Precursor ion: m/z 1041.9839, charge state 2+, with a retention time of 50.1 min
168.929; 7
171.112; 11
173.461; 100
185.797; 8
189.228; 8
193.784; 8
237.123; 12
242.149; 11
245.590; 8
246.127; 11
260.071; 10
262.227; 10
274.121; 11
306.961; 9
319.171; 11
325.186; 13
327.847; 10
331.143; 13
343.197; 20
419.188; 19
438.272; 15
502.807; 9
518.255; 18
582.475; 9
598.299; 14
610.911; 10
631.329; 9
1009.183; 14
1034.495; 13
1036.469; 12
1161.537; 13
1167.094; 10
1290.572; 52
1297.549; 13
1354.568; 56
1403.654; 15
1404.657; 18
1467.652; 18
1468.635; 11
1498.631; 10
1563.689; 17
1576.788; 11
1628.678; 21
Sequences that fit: {"GLATLC[Carbamidomethyl]IGGGM[Oxidation]GC[Carbamidomethyl]STIVERD": "99%"}
Modifications: carbamidomethylation on C6, oxidation on M11 and carbamidomethylation on C13 | Monoisotopic mass: 2081.9544 Da | Matched intensity: 48% | Residues whose order the peaks leave open: G1-L2, L5-C6, G9-M11, G12-I16, E18-D20
What each peak is: 171.112 b(2), 242.149 b(3), 325.186 b(4)-H2O, 331.143 int. C[Carbamidomethyl]IG, 343.197 b(4), 419.188 y(3), 438.272 b(5)-H2O, 518.255 y(4), 598.299 b(6)-H2O, 1036.469 y(9), 1290.572 y(13)-CH4SO, 1297.549 y(12), 1354.568 y(13), 1403.654 y(14)-CH4SO, 1404.657 y(14)-CH4SO M+1, 1467.652 y(14), 1563.689 y(15)-CH4SO

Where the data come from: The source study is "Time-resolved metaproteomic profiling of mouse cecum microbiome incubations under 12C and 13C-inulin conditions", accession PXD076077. The digesting enzyme was trypsin. Fragmentation by HCD; spectra measured on Orbitrap Fusion.